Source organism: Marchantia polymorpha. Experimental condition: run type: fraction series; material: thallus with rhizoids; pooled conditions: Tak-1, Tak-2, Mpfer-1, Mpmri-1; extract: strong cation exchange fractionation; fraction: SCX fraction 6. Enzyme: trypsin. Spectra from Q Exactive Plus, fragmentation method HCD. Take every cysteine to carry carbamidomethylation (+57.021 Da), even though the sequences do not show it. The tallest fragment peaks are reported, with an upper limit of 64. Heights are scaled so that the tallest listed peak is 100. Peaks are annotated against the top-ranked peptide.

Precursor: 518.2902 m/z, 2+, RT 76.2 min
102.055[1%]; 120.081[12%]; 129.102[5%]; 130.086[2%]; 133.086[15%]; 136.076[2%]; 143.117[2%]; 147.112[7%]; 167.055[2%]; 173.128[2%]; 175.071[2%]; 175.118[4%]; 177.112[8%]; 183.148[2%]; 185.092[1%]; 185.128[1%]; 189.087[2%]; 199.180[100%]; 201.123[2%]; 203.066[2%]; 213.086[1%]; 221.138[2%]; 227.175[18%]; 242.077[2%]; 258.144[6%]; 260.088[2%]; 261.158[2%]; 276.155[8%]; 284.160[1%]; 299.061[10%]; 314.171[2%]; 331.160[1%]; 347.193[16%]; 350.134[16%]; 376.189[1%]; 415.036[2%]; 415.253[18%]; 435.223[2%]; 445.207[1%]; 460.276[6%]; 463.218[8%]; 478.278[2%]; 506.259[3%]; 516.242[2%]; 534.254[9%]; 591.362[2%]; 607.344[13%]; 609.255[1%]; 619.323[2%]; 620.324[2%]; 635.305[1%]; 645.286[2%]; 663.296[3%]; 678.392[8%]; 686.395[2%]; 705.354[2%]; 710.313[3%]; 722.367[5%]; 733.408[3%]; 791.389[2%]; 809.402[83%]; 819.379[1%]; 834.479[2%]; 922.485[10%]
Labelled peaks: 147.112 [y1], 276.155 [y2], 347.193 [y3], 460.276 [y4], 607.344 [y5], 722.367 [y6], 809.402 [y7], 922.485 [y8], 227.175 [b2], 129.102 [y1-18], 130.086 [y1-17], 258.144 [y2-18], 791.389 [y7-18], 199.180 [a2], 173.128 [IS-28 internal], 175.071 [SD-28 internal], 185.128 [LA internal], 201.123 [IS internal], 203.066 [SD internal], 261.158 [FL internal], 314.171 [LAE internal], 350.134 [SDF internal], 463.218 [ISDF internal], 102.055 [imm E], 120.081 [imm F]
Sequence: LISDFLAEK, 99%
Formula: C48H78N10O15
Precursor mass error: +1.0 ppm
Share of listed intensity explained: 71%